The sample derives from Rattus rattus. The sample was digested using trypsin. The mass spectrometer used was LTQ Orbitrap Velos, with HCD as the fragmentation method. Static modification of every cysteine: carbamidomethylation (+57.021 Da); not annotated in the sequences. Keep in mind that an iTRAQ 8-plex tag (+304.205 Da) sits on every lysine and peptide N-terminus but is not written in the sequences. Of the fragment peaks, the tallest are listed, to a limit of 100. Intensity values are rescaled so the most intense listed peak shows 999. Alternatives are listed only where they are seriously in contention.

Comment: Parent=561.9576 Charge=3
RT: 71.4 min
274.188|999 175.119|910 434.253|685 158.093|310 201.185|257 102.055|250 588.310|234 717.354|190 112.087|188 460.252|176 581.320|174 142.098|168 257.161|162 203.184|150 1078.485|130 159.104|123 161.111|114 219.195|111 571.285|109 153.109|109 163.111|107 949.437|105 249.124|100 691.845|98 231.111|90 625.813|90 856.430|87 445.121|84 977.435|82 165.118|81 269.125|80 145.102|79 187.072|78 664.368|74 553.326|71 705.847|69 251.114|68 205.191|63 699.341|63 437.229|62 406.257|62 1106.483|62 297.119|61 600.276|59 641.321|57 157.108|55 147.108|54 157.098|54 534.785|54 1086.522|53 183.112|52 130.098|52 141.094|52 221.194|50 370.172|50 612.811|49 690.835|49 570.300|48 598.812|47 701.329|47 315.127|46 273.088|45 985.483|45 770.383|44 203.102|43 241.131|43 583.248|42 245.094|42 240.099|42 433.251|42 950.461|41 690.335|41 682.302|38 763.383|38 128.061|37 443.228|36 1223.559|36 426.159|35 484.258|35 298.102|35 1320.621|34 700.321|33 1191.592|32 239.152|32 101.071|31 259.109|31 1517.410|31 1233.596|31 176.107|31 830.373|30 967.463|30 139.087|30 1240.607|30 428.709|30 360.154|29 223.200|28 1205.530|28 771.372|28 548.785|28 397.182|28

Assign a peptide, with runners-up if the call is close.
EFTEREQGEVR (very high)

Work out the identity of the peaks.
175.119 y1; 274.188 y2; 460.252 y4; 588.310 y5; 717.354 y6; 437.229 y7²⁺; 625.813 y10²⁺; 434.253 b1; 581.320 b2; 484.258 b5²⁺; 548.785 b6²⁺; 612.811 b7²⁺; 641.321 b8²⁺; 705.847 b9²⁺; 157.108 y1-H2O; 158.093 y1-NH3; 257.161 y2-NH3; 443.228 y4-NH3; 570.300 y5-H2O; 571.285 y5-NH3; 699.341 y6-H2O; 700.321 y6-NH3; 856.430 y7-NH3; 428.709 y7-NH3²⁺; 985.483 y8-NH3; 1086.522 y9-NH3; 1233.596 y10-NH3; 664.368 b3-H2O; 406.257 a1; 553.326 a2; 187.072 int. GE; 231.111 int. FT-H2O; 249.124 int. FT; 297.119 int. EQG-H2O; 315.127 int. EQG; 101.071 imm(Q); 102.055 imm(E); 112.087 imm(R-NH3)

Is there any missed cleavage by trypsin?
Yes; the enzyme missed 1, after R5.